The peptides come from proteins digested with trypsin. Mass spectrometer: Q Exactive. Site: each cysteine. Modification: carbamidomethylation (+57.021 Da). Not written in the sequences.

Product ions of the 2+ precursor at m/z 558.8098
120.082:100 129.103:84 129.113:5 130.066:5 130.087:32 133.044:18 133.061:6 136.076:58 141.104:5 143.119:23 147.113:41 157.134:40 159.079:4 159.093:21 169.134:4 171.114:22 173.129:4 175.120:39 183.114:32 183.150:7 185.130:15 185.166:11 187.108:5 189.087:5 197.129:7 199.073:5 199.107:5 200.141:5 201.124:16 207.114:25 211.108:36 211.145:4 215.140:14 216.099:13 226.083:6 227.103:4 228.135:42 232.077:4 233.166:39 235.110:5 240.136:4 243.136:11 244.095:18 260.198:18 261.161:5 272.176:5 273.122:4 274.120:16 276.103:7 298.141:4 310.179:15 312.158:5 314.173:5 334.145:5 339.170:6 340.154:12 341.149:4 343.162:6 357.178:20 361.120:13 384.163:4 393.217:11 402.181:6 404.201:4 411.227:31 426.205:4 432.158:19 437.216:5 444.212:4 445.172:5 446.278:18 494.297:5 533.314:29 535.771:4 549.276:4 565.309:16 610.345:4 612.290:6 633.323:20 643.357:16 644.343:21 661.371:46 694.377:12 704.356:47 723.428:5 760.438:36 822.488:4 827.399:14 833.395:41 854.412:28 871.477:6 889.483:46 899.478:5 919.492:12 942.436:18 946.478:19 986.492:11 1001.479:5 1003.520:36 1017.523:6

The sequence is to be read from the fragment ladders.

The precursor at m/z 558.8098, charge 2+, has a neutral mass of 1115.605 Da.

y ions in order from the C-terminus, measured from water plus a proton (19.018):
y1 147.113: +128.095 = K
y2 260.198: +113.085 = L/I
y3 446.278: +186.080 = W
y4 533.314: +87.036 = S
y5 661.371: +128.057 = Q
y6 760.438: +99.067 = V
y7 889.483: +129.045 = E
y8 1003.520: +114.037 = N
From: last y ion; to: whole peptide (MH+); difference: 113.09 = L/I

Beginning at a proton (1.007), read the b ions from the N-terminus:
b2 228.135: +227.128 = a gap (could be A + R, or L/I + N, or Q + V, in either order)
b3 357.178: +129.043 = E

The matched peptide is LNEVQSWIK, calculated mass 1115.598 Da. The ladders do not distinguish L from I.

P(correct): 99%
Peak identities: 129.103 is y1-H2O; 130.087 is y1-NH3; 147.113 is y1; 159.093 is Imm-W; 200.141 is a2; 211.108 is b2-NH3; 228.135 is b2; 260.198 is y2; 339.170 is b3-H2O; 340.154 is b3-NH3; 343.162 is internal NEV; 357.178 is b3; 402.181 is internal QSW; 444.212 is internal EVQS; 446.278 is y3; 533.314 is y4; 643.357 is y5-H2O; 644.343 is y5-NH3; 661.371 is y5; 760.438 is y6; 871.477 is y7-H2O; 889.483 is y7; 986.492 is y8-NH3; 1003.520 is y8